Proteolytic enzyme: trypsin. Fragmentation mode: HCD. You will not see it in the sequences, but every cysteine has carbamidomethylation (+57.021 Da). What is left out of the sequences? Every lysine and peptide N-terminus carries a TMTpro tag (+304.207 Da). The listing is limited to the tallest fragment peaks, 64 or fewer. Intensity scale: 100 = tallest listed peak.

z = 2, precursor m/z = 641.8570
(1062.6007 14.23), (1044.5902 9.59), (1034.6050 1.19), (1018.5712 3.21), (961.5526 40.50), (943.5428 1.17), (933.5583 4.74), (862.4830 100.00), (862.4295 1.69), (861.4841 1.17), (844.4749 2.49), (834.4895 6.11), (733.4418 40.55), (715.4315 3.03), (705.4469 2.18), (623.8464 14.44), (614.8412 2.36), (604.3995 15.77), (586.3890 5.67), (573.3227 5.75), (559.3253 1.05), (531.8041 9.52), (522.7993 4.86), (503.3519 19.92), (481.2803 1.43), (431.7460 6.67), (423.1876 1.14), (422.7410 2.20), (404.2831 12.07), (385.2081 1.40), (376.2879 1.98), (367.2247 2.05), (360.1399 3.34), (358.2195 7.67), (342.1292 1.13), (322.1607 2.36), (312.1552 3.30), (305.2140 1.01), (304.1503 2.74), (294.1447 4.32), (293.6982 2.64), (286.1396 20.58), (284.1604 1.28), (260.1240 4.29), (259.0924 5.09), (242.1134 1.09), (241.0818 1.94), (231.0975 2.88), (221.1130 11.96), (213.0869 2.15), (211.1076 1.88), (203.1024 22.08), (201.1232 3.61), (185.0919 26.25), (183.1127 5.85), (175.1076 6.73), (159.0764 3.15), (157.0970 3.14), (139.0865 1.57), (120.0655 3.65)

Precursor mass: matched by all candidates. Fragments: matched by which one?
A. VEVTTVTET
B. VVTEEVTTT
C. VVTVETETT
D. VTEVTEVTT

Selected: B, VVTEEVTTT. Matched b and y ions per candidate: 6 for A, 10 for B, 7 for C and 6 for D.

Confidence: very high
Explained peaks: y1 at 120.07, VT-18 internal at 183.11, VT internal at 201.12, y2-18 at 203.10, TE-18 internal at 213.09, y2 at 221.11, TE internal at 231.10, EE-18 internal at 241.08, EE internal at 259.09, y3-18 at 304.15, intact tag at 305.21, y3 at 322.16, TEE-18 internal at 342.13, TEE internal at 360.14, a1 at 376.29, b1 at 404.28, b2 at 503.35, b3-18 at 586.39, b3 at 604.40, a4 at 705.45, b4-18 at 715.43, b4 at 733.44, a5 at 834.49, b5-18 at 844.47, b5 at 862.48, a6 at 933.56, b6-18 at 943.54, b6 at 961.55, a7 at 1034.61, b7-18 at 1044.59, b7 at 1062.60